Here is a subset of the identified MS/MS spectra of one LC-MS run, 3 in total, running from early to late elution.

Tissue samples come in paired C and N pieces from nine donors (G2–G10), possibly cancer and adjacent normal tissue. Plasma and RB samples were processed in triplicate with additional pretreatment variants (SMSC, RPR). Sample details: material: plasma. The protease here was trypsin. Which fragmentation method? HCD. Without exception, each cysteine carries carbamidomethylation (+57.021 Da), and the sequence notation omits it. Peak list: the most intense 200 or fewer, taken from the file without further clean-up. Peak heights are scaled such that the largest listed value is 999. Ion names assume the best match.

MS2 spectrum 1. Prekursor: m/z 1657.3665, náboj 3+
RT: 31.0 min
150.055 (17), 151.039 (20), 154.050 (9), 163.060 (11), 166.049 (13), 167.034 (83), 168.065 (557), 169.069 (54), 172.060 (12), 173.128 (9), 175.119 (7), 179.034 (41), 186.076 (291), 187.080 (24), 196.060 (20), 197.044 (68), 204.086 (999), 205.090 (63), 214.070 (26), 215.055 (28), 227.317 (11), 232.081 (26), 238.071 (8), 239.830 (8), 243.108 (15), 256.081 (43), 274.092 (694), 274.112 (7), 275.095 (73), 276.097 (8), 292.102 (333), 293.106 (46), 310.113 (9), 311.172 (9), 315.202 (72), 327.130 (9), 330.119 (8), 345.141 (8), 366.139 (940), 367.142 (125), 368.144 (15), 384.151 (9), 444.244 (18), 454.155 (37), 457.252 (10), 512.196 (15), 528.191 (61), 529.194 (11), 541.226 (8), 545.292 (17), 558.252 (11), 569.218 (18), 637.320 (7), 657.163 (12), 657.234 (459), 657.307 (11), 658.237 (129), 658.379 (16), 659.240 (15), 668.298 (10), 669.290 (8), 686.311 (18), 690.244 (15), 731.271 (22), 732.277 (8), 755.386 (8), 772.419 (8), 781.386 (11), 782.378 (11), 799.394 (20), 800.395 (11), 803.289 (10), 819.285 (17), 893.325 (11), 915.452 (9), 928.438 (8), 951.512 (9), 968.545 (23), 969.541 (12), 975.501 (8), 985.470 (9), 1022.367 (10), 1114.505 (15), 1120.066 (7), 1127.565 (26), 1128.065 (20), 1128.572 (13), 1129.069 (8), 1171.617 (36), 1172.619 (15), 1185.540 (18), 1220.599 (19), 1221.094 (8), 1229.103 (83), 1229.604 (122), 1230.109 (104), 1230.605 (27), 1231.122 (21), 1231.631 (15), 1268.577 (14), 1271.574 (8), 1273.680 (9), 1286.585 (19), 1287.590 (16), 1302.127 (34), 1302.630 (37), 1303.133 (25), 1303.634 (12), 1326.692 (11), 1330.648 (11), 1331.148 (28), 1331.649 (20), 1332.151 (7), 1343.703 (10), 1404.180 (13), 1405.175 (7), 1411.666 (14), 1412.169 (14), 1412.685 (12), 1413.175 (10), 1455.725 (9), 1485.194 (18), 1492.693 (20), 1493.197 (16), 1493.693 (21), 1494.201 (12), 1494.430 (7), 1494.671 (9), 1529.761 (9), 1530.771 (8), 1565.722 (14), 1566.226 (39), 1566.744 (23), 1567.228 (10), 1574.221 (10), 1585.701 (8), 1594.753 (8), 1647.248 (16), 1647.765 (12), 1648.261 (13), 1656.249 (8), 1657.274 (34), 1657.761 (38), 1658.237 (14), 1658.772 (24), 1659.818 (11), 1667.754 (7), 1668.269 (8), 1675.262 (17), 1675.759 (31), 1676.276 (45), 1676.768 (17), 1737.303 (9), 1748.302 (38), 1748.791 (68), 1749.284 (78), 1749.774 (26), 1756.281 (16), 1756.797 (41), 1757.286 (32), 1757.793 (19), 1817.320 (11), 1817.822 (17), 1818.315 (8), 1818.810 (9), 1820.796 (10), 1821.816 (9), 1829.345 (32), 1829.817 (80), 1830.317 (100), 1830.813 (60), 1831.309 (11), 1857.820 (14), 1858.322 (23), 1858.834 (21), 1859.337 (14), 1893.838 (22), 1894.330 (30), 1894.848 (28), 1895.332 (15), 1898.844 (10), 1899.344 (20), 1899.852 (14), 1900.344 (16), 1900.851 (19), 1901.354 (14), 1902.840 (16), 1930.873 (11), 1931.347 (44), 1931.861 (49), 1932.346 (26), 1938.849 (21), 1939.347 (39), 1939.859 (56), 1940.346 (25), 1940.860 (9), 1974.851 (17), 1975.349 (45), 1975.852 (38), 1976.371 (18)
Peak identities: HexNAc oxonium at 204.09, HexHexNAc oxonium at 366.14, NeuAc-H2O oxonium at 274.09, HexNAc-2H2O oxonium at 168.07, HexHexNAcNeuAc oxonium at 657.23, NeuAc oxonium at 292.10, HexNAc-H2O oxonium at 186.08, HexHexNAcNeuAc oxonium isotope at 658.24, HexHexNAc oxonium isotope at 367.14, Y1^2+ isotope at 1229.60, Y1^2+ 2nd isotope at 1230.11, Y1^2+ at 1229.10, NeuAc-H2O oxonium isotope at 275.10, y(3) at 315.20, HexNAc oxonium isotope at 205.09, Hex2HexNAc oxonium at 528.19, HexNAc-2H2O oxonium isotope at 169.07, NeuAc oxonium isotope at 293.11, Y1+Fuc^2+ isotope at 1302.63, Y1+Fuc^2+ at 1302.13, Y2^2+ isotope at 1331.15, Y1^2+ 3rd isotope at 1230.61, Y0^2+ at 1127.57, Y1+Fuc^2+ 2nd isotope at 1303.13, HexNAc-H2O oxonium isotope at 187.08, y(9) at 968.55, Y4^2+ 2nd isotope at 1493.69, b(8) at 799.39, Y4^2+ at 1492.69, Y0^2+ isotope at 1128.07, Y2^2+ 2nd isotope at 1331.65, b(13) at 1286.59, b(12) at 1185.54, y(4) at 444.24, b(7) at 686.31, y(5) at 545.29, y(6) at 658.38, b(13) isotope at 1287.59, Y4^2+ isotope at 1493.20, int(NQ) at 243.11, HexHexNAc oxonium 2nd isotope at 368.14, HexHexNAcNeuAc oxonium 2nd isotope at 659.24, b(11) at 1114.51, HexHexNAcFuc oxonium at 512.20, b(13)-H2O at 1268.58, Y3^2+ at 1411.67, Y3^2+ isotope at 1412.17, Y0^2+ 2nd isotope at 1128.57, Y1+Fuc^2+ 3rd isotope at 1303.63, y(9) isotope at 969.54, Y4^2+ 3rd isotope at 1494.20, b(8) isotope at 800.40, b(6) at 558.25, y(13) at 1326.69, Y2^2+ at 1330.65, b(8)-H2O at 781.39, Hex2HexNAc oxonium isotope at 529.19, int(PVN) at 311.17, NeuAc-H2O oxonium 2nd isotope at 276.10, Y0^2+ 3rd isotope at 1129.07, Y2^2+ 3rd isotope at 1332.15
Interpretation: ADGTVNQIEGEATPVN[+2715.9626]LTEPAK (0.90)
Calculated monoisotopic mass: 4969.0750 Da | Residues the ladder does not order: A1-N6, G10-E11, P14-N16, P20-K22

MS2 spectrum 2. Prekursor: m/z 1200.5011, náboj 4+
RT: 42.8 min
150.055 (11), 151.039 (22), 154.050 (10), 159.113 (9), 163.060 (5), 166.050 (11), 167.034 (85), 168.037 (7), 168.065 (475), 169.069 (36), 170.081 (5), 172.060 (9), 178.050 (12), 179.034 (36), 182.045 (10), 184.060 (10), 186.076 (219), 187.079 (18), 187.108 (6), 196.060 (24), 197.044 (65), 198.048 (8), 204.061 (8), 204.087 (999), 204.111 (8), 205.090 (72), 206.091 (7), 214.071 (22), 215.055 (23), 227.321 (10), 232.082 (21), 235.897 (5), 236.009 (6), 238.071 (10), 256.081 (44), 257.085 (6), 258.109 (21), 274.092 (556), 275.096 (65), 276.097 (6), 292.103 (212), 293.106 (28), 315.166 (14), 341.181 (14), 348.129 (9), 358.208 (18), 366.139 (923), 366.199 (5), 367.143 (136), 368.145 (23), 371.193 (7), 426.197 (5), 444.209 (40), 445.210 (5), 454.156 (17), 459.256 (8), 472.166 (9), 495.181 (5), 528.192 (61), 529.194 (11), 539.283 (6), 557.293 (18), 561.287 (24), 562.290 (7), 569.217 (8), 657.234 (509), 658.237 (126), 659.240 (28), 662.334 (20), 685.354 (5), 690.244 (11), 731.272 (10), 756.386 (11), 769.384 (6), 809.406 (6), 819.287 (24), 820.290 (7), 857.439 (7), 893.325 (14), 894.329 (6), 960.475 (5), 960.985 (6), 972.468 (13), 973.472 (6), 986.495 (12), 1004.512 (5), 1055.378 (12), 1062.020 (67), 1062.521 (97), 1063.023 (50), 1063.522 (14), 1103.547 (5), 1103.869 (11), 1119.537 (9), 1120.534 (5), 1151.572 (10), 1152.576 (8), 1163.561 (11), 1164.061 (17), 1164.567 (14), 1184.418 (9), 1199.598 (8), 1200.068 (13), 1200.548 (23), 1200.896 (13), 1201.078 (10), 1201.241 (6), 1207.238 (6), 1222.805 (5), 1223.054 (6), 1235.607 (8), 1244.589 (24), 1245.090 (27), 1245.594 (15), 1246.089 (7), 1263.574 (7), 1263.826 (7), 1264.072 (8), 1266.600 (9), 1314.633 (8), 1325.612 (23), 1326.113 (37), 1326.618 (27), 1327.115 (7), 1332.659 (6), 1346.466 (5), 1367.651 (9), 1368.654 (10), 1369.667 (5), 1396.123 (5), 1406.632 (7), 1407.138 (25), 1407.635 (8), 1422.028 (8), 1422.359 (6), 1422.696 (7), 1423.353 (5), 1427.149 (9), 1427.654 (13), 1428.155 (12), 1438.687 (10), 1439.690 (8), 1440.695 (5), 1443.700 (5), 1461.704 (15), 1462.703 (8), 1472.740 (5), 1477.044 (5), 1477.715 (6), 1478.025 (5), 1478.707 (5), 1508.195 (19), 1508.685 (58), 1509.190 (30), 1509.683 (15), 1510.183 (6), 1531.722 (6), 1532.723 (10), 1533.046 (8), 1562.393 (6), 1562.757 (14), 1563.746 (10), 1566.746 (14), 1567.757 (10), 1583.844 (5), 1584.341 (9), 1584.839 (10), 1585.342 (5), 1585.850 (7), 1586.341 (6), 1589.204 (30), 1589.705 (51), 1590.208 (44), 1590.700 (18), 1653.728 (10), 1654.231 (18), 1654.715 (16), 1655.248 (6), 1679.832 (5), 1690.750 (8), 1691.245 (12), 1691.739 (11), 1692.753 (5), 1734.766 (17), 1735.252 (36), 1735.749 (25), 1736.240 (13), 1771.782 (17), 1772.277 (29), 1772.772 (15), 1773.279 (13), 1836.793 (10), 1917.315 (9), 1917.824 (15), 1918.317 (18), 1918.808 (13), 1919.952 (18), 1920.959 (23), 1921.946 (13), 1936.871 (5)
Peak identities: HexNAc oxonium at 204.09, HexHexNAc oxonium at 366.14, NeuAc-H2O oxonium at 274.09, HexHexNAcNeuAc oxonium at 657.23, HexNAc-2H2O oxonium at 168.07, HexNAc-H2O oxonium at 186.08, NeuAc oxonium at 292.10, HexHexNAc oxonium isotope at 367.14, HexHexNAcNeuAc oxonium isotope at 658.24, Y1^2+ isotope at 1062.52, HexNAc oxonium isotope at 205.09, Y1^2+ at 1062.02, NeuAc-H2O oxonium isotope at 275.10, Hex2HexNAc oxonium at 528.19, Y1^2+ 2nd isotope at 1063.02, b(4) at 444.21, Y4^2+ isotope at 1326.11, HexNAc-2H2O oxonium isotope at 169.07, NeuAc oxonium isotope at 293.11, HexHexNAcNeuAc oxonium 2nd isotope at 659.24, Y3^2+ isotope at 1245.09, Y4^2+ 2nd isotope at 1326.62, Y3^2+ at 1244.59, Y4^2+ at 1325.61, Y0 isotope at 1920.96, HexHexNAc oxonium 2nd isotope at 368.15, int(QE) at 258.11, b(5) at 557.29, Y0 at 1919.95, y(3) at 358.21, HexNAc-H2O oxonium isotope at 187.08, Y2^2+ isotope at 1164.06, Y3^2+ 2nd isotope at 1245.59, b(12) at 1461.70, Y2^2+ 2nd isotope at 1164.57, b(3) at 315.17, Y1^2+ 3rd isotope at 1063.52, b(13) at 1562.76, y(3)-NH3 at 341.18, b(9)-H2O at 986.50, Y2^2+ at 1163.56, Hex2HexNAc oxonium isotope at 529.19, b(7) at 756.39, b(10) at 1151.57, b(12) isotope at 1462.70, b(10) isotope at 1152.58, Y3^2+ 3rd isotope at 1246.09, int(QEI) at 371.19, HexNAc oxonium 2nd isotope at 206.09, Y4^2+ 3rd isotope at 1327.12, NeuAc-H2O oxonium 2nd isotope at 276.10, b(4) isotope at 445.21
Interpretation: SVQEIQATFFYFTPNK with an N-glycan of about 2879 Da, composition not settled (0.90)

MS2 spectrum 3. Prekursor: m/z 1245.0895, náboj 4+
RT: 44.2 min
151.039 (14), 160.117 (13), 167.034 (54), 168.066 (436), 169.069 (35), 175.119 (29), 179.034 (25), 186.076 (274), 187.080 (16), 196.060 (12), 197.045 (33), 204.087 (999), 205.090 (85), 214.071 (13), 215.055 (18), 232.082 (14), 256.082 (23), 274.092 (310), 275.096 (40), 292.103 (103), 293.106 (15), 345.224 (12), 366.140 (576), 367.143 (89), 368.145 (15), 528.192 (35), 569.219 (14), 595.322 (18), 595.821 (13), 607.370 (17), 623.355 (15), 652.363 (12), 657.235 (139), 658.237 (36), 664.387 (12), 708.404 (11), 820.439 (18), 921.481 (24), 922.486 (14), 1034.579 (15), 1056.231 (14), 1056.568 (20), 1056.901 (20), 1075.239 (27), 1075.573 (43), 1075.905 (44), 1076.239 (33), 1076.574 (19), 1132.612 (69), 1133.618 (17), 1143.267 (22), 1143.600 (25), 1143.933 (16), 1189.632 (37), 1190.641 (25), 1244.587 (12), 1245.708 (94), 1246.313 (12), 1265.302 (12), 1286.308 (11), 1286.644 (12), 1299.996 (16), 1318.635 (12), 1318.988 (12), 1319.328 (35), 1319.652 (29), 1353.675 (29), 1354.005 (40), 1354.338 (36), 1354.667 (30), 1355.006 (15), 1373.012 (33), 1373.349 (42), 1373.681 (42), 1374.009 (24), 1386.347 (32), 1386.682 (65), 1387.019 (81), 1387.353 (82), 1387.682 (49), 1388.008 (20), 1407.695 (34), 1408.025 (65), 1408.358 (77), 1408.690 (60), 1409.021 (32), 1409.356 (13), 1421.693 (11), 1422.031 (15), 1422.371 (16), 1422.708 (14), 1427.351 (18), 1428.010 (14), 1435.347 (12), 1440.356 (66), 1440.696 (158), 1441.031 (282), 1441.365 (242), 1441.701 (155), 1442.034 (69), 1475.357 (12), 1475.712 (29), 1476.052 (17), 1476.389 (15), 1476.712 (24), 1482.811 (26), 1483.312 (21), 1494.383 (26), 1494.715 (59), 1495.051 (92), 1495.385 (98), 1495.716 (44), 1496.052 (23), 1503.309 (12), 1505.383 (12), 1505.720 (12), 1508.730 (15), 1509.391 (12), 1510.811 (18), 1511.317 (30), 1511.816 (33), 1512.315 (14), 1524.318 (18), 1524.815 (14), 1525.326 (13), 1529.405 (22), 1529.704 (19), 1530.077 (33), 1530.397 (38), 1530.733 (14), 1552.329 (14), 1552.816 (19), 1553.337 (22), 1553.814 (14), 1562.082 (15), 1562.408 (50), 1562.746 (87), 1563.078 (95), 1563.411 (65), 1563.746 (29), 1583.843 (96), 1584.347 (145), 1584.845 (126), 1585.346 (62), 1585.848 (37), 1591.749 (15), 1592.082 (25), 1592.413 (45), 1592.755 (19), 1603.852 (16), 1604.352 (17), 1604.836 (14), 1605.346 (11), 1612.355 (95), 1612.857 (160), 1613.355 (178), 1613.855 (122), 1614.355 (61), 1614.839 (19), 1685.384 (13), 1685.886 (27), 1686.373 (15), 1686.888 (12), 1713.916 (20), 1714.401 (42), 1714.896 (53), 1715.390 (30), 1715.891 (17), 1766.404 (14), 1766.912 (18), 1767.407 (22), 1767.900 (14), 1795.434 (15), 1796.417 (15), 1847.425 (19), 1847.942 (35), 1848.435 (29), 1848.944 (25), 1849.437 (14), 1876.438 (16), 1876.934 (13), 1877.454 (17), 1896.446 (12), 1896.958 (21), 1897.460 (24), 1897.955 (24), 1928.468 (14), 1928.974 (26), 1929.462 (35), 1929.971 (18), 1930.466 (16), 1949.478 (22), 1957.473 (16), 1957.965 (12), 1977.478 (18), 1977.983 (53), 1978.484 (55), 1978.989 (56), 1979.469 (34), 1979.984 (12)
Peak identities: HexNAc oxonium at 204.09, HexHexNAc oxonium at 366.14, HexNAc-2H2O oxonium at 168.07, HexNAc-H2O oxonium at 186.08, Y1^2+ isotope at 1584.35, Y1^2+ 2nd isotope at 1584.85, Y1^2+ at 1583.84, HexHexNAc oxonium isotope at 367.14, HexNAc oxonium isotope at 205.09, b(10) at 1132.61, Y1^2+ 3rd isotope at 1585.35, Y4^2+ isotope at 1847.94, Hex2HexNAc oxonium at 528.19, Y5^2+ 2nd isotope at 1929.46, HexNAc-2H2O oxonium isotope at 169.07, y(1) at 175.12, y(14)-NH3 at 1475.71, Y4^2+ 2nd isotope at 1848.44, Y2^2+ isotope at 1685.89, Y5^2+ isotope at 1928.97, Y4^2+ 3rd isotope at 1848.94, y(14)-NH3 isotope at 1476.71, y(8) at 921.48, Y3^2+ 2nd isotope at 1767.41, Y1^3+ 2nd isotope at 1056.90, Y1^3+ isotope at 1056.57, Y4^2+ at 1847.43, y(7) at 820.44, Y5^2+ 3rd isotope at 1929.97, Y3^2+ isotope at 1766.91, b(5) at 607.37, b(10) isotope at 1133.62, HexNAc-H2O oxonium isotope at 187.08, HexHexNAc oxonium 2nd isotope at 368.15, y(9) at 1034.58, b(11)^2+ at 623.36, Y1^3+ at 1056.23, y(8) isotope at 922.49, Y3^2+ at 1766.40, Y5^2+ at 1928.47, Y3^2+ 3rd isotope at 1767.90, Y2^2+ at 1685.38, y(3) at 345.22
Interpretation: LSLHRPALEDLLLGSEANLTCTLTGLR with an N-glycan of about 2013 Da, composition not settled, taking the precursor as the M+1 isotope peak (0.90)